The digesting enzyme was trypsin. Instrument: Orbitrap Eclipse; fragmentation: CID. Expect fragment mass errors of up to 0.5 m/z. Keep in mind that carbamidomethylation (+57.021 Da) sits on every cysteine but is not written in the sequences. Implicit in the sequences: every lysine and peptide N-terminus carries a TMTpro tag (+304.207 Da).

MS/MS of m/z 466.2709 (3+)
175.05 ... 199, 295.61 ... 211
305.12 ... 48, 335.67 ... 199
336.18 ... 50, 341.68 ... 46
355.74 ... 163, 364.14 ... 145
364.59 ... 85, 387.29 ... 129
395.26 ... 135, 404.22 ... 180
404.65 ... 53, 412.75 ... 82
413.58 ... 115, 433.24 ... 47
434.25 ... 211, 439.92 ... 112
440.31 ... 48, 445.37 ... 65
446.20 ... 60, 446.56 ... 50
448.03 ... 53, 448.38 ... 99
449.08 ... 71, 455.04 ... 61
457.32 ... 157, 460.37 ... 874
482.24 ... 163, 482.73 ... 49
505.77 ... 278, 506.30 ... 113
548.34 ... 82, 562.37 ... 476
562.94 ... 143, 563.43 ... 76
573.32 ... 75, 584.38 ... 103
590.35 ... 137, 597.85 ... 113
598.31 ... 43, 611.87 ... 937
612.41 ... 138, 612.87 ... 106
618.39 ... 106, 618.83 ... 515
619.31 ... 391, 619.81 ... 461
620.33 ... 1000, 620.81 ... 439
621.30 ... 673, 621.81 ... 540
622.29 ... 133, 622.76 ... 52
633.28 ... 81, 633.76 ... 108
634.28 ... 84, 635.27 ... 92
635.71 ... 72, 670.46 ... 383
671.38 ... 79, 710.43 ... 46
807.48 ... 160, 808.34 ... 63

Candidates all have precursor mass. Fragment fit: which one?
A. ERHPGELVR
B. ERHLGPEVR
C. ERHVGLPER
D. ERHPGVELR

A: ERHPGELVR.

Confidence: 0.99
What each peak is: y1 = 175.05 | b2^2+ = 295.61 | y6^2+ = 335.67 | b3^2+ = 364.14 | y3 = 387.29 | b4^2+ = 412.75 | b1 = 434.25 | precursor-H2O^3+ = 460.37 | y8^2+ = 482.24 | b6^2+ = 505.77 | a2 or b7^2+ = 562.37 | b2 = 590.35 | b8^2+ = 611.87 | y6 = 670.46 | y6 iso1 = 671.38 | b3-NH3 = 710.43 | y7 = 807.48 | y7 iso1 = 808.34